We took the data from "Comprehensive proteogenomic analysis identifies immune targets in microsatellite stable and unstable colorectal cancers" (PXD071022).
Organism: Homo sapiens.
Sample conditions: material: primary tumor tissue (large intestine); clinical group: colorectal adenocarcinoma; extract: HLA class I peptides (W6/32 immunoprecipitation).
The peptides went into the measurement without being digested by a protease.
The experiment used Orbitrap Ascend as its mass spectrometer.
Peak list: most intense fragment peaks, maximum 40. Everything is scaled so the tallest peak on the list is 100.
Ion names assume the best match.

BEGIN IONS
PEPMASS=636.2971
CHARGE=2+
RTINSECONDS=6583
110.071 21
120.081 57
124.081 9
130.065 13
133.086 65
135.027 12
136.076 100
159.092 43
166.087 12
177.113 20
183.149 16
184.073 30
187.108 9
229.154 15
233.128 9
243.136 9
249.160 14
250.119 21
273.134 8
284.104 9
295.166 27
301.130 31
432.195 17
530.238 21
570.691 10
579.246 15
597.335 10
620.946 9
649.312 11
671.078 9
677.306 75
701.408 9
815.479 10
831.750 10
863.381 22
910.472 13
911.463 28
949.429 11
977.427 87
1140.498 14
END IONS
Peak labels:
| m/z | ion |
|---|---|
| 110.071 | Imm-H |
| 120.081 | Imm-F |
| 136.076 | Imm-Y |
| 159.092 | Imm-W |
| 273.134 | a2 |
| 295.166 | y2 |
| 301.130 | b2 |
| 432.195 | b6(2+) |
| 530.238 | b4 |
| 649.312 | a5 |
| 677.306 | b5 |
| 863.381 | b6 |
| 949.429 | a7 |
| 977.427 | b7 |
| 1140.498 | b8 |
Match: HYTQFWNYL
Probability: 99%
Molecular formula: C63H78N14O15
Theoretical neutral mass: 1270.5771 Da
Share of listed intensity explained: 58%
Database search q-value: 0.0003
From protein: Tumor necrosis factor receptor superfamily member 6B (TNFRSF6B, O95407)
Precursor neutral mass: 1270.580 Da
Residues whose order the peaks leave open: H1-Y2, T3-Q4